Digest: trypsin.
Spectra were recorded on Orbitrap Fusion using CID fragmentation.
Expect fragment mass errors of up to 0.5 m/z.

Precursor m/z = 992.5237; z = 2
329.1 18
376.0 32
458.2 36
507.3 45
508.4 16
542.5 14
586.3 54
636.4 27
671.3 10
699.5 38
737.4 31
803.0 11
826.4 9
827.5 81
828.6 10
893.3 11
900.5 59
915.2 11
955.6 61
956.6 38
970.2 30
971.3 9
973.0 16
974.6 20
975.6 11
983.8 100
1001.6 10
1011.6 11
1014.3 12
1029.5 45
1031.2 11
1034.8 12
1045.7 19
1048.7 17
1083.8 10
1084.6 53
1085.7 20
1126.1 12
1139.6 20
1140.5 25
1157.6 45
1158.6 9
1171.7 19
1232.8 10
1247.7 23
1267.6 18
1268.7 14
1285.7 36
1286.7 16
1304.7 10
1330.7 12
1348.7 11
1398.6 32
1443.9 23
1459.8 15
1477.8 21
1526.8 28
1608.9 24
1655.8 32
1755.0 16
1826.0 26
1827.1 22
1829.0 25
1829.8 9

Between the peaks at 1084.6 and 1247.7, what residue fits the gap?
Gap of 163.1 observed, consistent with residue mass 163.1 for tyrosine (Y).

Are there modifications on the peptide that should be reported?
Yes. Modification entry: a TMT 6/10/11-plex tag on the N-terminus and a TMT 6/10/11-plex tag on K12.

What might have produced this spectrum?
(tmt)-VEQLQQEYTEMK(tmt)
Certainty: 99%

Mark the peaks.
329.1 -> b1, 458.2 -> b2, 507.3 -> y2, 508.4 -> y2 13C, 586.3 -> b3, 636.4 -> y3, 699.5 -> b4, 737.4 -> y4, 827.5 -> b5, 900.5 -> y5, 955.6 -> b6, 956.6 -> b6 13C, 983.8 -> p-H2O++, 1011.6 -> y6-H2O, 1029.5 -> y6, 1084.6 -> b7, 1085.7 -> b7 13C, 1139.6 -> y7-H2O, 1140.5 -> y7-NH3, 1157.6 -> y7, 1158.6 -> y7 13C, 1247.7 -> b8, 1267.6 -> y8-H2O, 1268.7 -> y8-H2O 13C, 1285.7 -> y8, 1286.7 -> y8 13C, 1330.7 -> b9-H2O, 1348.7 -> b9, 1398.6 -> y9, 1459.8 -> b10-H2O, 1477.8 -> b10, 1526.8 -> y10, 1608.9 -> b11, 1655.8 -> y11